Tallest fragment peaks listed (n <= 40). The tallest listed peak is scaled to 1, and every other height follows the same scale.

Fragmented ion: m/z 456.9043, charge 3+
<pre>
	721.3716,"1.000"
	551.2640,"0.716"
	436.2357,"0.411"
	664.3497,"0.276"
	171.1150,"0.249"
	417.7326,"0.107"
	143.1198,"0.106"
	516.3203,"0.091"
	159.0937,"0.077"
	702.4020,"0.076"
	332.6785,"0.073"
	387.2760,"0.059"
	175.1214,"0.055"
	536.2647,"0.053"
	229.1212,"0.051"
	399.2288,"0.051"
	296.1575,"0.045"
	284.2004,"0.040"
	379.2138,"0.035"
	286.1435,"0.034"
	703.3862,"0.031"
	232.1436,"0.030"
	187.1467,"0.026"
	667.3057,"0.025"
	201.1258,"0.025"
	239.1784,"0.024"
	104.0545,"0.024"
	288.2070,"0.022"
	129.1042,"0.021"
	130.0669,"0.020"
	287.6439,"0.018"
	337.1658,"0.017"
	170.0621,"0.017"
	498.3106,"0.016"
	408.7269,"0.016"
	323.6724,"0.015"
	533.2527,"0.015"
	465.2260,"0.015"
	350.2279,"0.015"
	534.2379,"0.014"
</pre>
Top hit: AQHQAMWEVLR, 90%
Modified residues: none
Calculated mass: 1367.6768 Da
Share of listed intensity explained: 13%
Cleavages seen: 8 of 10
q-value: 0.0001
Measured neutral mass: 1367.691 Da
Residues whose order the peaks leave open: A1-H3
Fragment matches: 175.12 = y1 +R; 288.21 = y2 +L; 387.28 = y3 +V; 516.32 = y4 +E; 702.40 = y5 +W; 337.17 = b3 +AQH; 465.23 = b4 +Q; 536.26 = b5 +A; 667.31 = b6 +M; 498.31 = y4-H2O; 104.05 = immonium M; 159.09 = immonium W

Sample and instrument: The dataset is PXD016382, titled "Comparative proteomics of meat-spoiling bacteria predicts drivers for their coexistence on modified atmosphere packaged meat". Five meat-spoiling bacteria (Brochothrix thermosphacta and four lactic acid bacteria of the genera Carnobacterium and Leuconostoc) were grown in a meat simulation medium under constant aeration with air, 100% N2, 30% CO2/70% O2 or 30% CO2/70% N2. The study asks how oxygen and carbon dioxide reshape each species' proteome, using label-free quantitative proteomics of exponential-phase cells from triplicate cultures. Sample conditions: material: bacterial cells; medium: meat simulation medium; time: exponential growth phase. The sample was digested using trypsin. The peptide ions were fragmented by HCD; the mass spectrometer was Q Exactive HF-X.